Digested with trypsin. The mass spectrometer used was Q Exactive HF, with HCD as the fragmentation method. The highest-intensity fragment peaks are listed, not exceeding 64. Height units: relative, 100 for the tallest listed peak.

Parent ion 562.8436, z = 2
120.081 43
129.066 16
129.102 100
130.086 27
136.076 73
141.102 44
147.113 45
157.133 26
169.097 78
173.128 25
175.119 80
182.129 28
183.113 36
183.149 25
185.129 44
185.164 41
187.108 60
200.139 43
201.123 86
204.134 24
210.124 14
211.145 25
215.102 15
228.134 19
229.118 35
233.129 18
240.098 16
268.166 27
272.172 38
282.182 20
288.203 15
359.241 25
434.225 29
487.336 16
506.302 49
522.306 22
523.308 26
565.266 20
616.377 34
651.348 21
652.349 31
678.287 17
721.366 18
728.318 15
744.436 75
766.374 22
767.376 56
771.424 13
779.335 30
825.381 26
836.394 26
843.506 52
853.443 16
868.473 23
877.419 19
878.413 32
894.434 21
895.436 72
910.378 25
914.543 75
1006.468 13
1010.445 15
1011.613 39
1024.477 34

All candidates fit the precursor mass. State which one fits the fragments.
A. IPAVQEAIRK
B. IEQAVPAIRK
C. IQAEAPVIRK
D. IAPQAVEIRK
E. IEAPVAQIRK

A, that is, IPAVQEAIRK. Totals of matched b and y ions: 9 for A, 4 for B, 3 for C, 6 for D and 3 for E.

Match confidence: 0.99
What each peak is: y1-H2O = 129.10, y1-NH3 = 130.09, y1 = 147.11, a2 = 183.15, b2 = 211.15, PAV internal = 268.17, b3 = 282.18, y4 = 487.34, y9++ = 506.30, y5 = 616.38, y6 = 744.44, y7 = 843.51, y8 = 914.54